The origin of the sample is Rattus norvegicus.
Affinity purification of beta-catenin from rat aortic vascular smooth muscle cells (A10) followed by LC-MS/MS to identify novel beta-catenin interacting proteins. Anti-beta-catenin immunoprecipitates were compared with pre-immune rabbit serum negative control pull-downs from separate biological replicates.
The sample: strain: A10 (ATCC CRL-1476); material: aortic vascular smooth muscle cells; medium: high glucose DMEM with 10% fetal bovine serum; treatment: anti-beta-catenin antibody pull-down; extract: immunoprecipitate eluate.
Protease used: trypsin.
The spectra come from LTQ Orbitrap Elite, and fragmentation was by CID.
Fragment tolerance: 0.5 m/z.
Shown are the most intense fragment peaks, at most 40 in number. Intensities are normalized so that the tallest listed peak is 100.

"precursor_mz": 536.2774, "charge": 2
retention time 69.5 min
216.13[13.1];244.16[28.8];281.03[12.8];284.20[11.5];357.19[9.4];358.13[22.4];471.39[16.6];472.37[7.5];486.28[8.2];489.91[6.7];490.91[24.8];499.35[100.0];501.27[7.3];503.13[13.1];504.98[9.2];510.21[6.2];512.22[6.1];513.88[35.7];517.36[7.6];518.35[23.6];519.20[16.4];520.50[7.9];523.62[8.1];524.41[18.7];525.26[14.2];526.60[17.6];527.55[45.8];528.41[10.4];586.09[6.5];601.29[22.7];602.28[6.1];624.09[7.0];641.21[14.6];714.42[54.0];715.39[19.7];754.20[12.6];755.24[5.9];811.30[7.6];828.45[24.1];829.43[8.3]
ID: (cam)-WNLDELPK
Certainty: 0.70
Peak annotations: 357.19 is y3 +LPK; 486.28 is y4 +E; 601.29 is y5 +D; 714.42 is y6 +L; 828.45 is y7 +N; 358.13 is b2 +(cam)-WN; 216.13 is a1; 244.16 is b1 or y2; 527.55 is parent-H2O++; 602.28 is y5 isotope; 829.43 is y7 isotope